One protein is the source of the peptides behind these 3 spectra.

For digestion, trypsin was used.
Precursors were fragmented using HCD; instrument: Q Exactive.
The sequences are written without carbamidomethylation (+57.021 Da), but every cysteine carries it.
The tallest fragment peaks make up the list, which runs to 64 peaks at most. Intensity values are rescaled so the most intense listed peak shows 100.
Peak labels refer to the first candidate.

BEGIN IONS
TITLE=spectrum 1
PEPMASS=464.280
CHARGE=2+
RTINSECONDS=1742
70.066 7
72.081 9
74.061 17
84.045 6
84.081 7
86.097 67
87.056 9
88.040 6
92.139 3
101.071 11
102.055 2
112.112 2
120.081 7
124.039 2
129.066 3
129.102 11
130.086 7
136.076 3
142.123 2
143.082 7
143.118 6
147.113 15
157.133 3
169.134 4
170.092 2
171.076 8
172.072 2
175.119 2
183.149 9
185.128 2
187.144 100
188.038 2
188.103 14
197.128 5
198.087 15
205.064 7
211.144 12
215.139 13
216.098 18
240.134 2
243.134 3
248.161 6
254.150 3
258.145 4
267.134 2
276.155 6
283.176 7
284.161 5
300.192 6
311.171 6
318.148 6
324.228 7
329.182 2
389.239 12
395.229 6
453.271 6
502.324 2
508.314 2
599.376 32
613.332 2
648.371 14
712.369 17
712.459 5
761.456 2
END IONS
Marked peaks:
ion	m/z
y1	147.113
y2	276.155
y3	389.239
y4	502.324
y5	599.376
y5^2	300.192
y6	712.459
b2	216.098
b3	329.182
y1-H2O	129.102
y1-NH3	130.086
y2-H2O	258.145
b2-H2O	198.087
b3-H2O	311.171
a1	87.056
a2	188.103
IPI internal	324.228
PILE internal	453.271
immonium P	70.066
immonium T	74.061
immonium E-H2O	84.045
immonium K-NH3	84.081
immonium L/I	86.097
immonium E	102.055
ID: NTIPILEK (very high, 99%)

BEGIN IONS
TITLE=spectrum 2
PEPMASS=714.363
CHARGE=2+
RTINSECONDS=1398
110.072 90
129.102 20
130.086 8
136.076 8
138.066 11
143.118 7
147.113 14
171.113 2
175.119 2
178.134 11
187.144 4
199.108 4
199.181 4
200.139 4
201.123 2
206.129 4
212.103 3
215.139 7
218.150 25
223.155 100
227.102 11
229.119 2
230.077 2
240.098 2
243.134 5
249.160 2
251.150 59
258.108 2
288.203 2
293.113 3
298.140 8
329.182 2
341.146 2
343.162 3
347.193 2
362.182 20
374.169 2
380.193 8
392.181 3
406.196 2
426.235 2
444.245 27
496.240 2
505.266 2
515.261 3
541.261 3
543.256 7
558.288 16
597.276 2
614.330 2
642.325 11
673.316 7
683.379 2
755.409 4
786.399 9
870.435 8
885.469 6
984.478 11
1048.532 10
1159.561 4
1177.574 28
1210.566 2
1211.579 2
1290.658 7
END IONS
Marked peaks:
ion	m/z
y1	147.113
y2	218.150
y3	347.193
y4	444.245
y5	558.288
y6	673.316
y7	786.399
y8	885.469
y9	1048.532
y10	1177.574
y11	1290.658
b2	251.150
b3	380.193
b4	543.256
b5	642.325
b6	755.409
b7	870.435
b8	984.478
b10	1210.566
y1-H2O	129.102
y1-NH3	130.086
y2-H2O	200.139
y2-NH3	201.123
y3-H2O	329.182
y4-H2O	426.235
y10-H2O	1159.561
b3-H2O	362.182
b10-NH3^2	597.276
a2	223.155
a4	515.261
a5	614.330
PE-CO internal	199.108
NP internal	212.103
IE-CO internal	215.139
PE internal	227.102
LD internal	229.119
DN internal	230.077
IE internal	243.134
EY internal	293.113
PEA internal	298.140
NPE internal	341.146
LDN internal	343.162
EYV-H2O internal	374.169
EYV internal	392.181
IEY internal	406.196
IEYV internal	505.266
immonium H	110.072
immonium Y	136.076
b10 13C	1211.579
ID: HIEYVLDNPEAK (very high, 99%)

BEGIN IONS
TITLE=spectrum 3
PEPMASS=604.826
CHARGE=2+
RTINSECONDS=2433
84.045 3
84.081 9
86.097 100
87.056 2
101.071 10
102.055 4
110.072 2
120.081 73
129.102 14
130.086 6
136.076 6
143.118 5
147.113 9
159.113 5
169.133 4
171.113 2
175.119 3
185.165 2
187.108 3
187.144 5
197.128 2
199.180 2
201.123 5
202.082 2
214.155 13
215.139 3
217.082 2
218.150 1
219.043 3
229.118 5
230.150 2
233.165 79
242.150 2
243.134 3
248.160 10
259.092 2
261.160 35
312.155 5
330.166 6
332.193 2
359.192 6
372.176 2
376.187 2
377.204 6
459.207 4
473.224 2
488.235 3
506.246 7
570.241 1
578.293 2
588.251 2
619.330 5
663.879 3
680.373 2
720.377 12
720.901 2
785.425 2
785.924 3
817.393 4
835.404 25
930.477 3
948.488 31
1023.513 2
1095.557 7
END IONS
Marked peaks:
ion	m/z
y1	147.113
y2	248.160
y3	377.204
y4	506.246
y5	619.330
y6	720.377
y7	835.404
y8	948.488
y9	1095.557
b2	261.160
y1-H2O	129.102
y1-NH3	130.086
y2-H2O	230.150
y3-H2O	359.192
y4-H2O	488.235
y7-H2O	817.393
y8-H2O	930.477
a2	233.165
TL-CO internal	187.144
TL-H2O internal	197.128
ID-CO internal	201.123
TL internal	215.139
DT internal	217.082
ID internal	229.118
LE internal	243.134
EE internal	259.092
IDT-H2O internal	312.155
IDT internal	330.166
LEE internal	372.176
FID internal	376.187
DTLE internal	459.207
TLEE internal	473.224
immonium E-H2O	84.045
immonium K-NH3	84.081
immonium L/I	86.097
immonium E	102.055
immonium F	120.081
ID: LFIDTLEETK (very high, 99%)

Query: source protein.
Glycosyl transferase group 1 (Cthe_3114, A3DK30, Acetivibrio thermocellus).

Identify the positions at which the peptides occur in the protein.
NTIPILEK (148-155), HIEYVLDNPEAK (338-349), LFIDTLEETK (375-384).

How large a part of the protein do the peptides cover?
30 of its 391 residues (8%).